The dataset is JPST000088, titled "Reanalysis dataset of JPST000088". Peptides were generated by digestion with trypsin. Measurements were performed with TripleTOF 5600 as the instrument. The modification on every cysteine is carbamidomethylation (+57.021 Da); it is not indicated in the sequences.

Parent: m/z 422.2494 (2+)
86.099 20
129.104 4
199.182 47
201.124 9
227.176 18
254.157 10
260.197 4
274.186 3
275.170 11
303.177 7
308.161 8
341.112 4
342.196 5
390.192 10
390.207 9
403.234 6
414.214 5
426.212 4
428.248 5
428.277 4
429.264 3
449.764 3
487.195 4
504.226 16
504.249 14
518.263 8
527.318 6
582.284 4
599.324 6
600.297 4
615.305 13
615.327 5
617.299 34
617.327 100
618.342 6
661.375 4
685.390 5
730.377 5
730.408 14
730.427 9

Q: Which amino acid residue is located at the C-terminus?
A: R = arginine.

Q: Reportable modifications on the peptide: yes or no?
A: No, none.

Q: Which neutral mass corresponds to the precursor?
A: M = (m/z − 1.00728) × 2 = 842.484 Da.

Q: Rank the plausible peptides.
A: IIVDEVR
How sure: 0.98

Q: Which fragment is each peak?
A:
y2: 274.186
y3: 403.234
y4: 518.263
y5: 617.327
y6: 730.408
b2: 227.176
y5-H2O: 599.324
y5-NH3: 600.297
a2: 199.182
imm. L/I: 86.099

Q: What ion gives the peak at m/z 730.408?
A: The peak at m/z 730.408 is assigned to y6, which represents the last 6 residues (IVDEVR), charge 1+.